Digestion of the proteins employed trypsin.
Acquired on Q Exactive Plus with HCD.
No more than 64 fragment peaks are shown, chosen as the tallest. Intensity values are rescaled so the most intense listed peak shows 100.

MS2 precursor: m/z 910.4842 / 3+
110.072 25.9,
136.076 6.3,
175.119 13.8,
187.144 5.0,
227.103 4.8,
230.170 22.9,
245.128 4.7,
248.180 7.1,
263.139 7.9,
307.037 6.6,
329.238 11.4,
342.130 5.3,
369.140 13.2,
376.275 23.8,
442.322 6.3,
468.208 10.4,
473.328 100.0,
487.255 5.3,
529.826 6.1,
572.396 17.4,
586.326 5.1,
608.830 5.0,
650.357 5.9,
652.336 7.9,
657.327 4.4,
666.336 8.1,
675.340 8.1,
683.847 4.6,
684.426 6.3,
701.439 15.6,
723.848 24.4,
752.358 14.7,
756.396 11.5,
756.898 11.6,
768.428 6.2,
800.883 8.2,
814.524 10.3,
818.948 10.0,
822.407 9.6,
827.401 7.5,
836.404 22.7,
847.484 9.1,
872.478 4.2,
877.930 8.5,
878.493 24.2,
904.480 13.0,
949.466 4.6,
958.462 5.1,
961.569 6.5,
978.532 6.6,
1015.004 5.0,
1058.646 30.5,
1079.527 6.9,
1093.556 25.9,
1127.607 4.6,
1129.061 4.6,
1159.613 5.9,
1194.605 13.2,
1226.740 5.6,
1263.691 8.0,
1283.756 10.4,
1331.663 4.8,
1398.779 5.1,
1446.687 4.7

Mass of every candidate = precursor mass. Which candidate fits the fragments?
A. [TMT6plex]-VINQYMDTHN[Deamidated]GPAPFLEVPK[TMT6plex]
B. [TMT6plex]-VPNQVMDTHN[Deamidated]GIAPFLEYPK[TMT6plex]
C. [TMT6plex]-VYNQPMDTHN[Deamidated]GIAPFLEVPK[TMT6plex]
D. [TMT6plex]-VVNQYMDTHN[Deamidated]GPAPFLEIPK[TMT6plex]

Option A, [TMT6plex]-VINQYMDTHN[Deamidated]GPAPFLEVPK[TMT6plex].

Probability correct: 99%
Assigned peaks: y1 +K[TMT6plex] = 376.275; y2 +P = 473.328; y3 +V = 572.396; y4 +E = 701.439; y5 +L = 814.524; y7 +PF = 1058.646; y7 2+ = 529.826; y9 +PA = 1226.740; y10 +G = 1283.756; y11 +N[Deamidated] = 1398.779; y12 2+ +H = 768.428; y13 2+ +T = 818.948; b1 +[TMT6plex]-V = 329.238; b2 +I = 442.322; b4 +NQ = 684.426; b5 +Y = 847.484; b6 +M = 978.532; b7 +D = 1093.556; b8 +T = 1194.605; b9 +H = 1331.663; b9 2+ = 666.336; b10 +N[Deamidated] = 1446.687; b10 2+ = 723.848; b11 2+ +G = 752.358; b12 2+ +P = 800.883; b13 2+ +A = 836.404; b15 2+ +PF = 958.462; b16 2+ +L = 1015.004; b17 2+ +E = 1079.527; b18 2+ +V = 1129.061; b9-H2O 2+ = 657.327; b13-H2O 2+ = 827.401; b15-H2O 2+ = 949.466; prec-H2O 3+ = 904.480; int PF = 245.128; int PFLE = 487.255; int PFLEV = 586.326; Imm-H = 110.072; Imm-Y = 136.076; whole tag = 230.170